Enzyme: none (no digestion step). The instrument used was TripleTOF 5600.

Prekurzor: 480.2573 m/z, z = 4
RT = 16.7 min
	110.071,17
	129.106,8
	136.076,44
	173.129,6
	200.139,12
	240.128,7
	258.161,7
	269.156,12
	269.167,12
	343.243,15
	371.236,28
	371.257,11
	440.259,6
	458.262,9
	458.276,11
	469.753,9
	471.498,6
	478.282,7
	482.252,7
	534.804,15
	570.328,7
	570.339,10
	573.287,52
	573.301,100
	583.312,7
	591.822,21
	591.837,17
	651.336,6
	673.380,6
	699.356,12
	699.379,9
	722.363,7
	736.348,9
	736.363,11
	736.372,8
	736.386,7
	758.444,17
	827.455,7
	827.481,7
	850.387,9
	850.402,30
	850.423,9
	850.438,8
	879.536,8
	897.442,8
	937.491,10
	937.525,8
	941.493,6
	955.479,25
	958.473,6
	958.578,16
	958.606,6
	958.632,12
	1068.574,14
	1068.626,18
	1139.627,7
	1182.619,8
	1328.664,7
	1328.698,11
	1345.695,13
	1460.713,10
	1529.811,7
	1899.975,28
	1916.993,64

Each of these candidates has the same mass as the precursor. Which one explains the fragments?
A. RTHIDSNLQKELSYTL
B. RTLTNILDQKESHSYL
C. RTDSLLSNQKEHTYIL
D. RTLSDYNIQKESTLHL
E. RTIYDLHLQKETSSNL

Best fit: D
Count the b and y ions that match: 2 for A, 2 for B, 3 for C, 16 for D and 3 for E.

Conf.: 0.99
Matched peaks: {"H immonium": 110.071, "Y immonium": 136.076, "b_2": 258.161, "y_2": 269.156, "a_3": 343.243, "b_3": 371.236, "b_4-H2O": 440.259, "b_4": 458.276, "y_8-NH3++": 469.753, "b_8++": 482.252, "y_9++": 534.804, "y_5": 570.328, "b_5": 573.301, "y_10-NH3++": 583.312, "y_10++": 591.822, "y_6": 699.356, "y_12-NH3++": 722.363, "b_6": 736.363, "y_7": 827.455, "b_7": 850.402, "y_8-H2O": 937.525, "y_9": 1068.626, "y_11-NH3": 1328.698, "y_11": 1345.695, "y_12": 1460.713}